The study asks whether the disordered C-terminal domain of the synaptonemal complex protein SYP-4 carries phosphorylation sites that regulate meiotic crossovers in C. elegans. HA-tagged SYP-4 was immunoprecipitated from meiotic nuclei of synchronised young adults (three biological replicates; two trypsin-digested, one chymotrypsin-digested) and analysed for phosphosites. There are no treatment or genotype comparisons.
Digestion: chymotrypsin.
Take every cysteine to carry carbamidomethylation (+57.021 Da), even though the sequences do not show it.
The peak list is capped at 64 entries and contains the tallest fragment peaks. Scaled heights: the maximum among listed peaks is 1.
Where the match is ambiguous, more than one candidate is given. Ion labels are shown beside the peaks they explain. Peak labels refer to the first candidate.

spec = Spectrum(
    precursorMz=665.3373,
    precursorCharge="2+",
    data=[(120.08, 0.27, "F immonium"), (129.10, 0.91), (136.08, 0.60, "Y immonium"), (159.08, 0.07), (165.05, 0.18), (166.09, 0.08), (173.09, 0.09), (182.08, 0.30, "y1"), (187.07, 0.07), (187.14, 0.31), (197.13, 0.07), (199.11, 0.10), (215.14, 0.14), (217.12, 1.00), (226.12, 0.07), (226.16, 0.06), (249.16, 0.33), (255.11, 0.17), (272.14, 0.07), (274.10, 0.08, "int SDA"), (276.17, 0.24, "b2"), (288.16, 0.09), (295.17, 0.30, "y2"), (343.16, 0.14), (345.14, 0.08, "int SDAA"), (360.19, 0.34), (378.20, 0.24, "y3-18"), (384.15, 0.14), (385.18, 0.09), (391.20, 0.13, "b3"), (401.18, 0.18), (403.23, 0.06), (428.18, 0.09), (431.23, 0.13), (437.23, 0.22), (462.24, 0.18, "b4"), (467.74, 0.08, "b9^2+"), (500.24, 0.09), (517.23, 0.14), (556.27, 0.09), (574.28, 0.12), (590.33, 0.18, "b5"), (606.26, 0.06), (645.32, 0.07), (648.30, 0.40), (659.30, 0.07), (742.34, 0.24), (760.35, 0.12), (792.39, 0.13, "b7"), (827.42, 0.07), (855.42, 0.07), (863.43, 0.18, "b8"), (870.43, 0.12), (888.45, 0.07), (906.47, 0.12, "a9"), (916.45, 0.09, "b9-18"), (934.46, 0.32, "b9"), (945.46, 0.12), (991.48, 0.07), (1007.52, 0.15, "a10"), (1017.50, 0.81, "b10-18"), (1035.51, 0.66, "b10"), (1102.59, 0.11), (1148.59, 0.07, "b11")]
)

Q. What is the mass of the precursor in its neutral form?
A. 1328.660 Da, where the mass equals 2 times (m/z − 1.00728).

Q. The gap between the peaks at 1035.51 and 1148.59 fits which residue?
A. With a residue mass of 113.08, leucine or isoleucine (L/I) matches the gap of 113.08.

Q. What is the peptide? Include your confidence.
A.
1. FKDAKSDAATIY: near certain

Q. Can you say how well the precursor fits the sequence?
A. The error is -0.9 ppm relative to the theoretical m/z of 665.3379.

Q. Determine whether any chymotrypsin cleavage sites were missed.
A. After F1; 1 in total.

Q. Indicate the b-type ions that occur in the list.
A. b2, b3, b4, b5, b7, b8, b9, b10 and b11.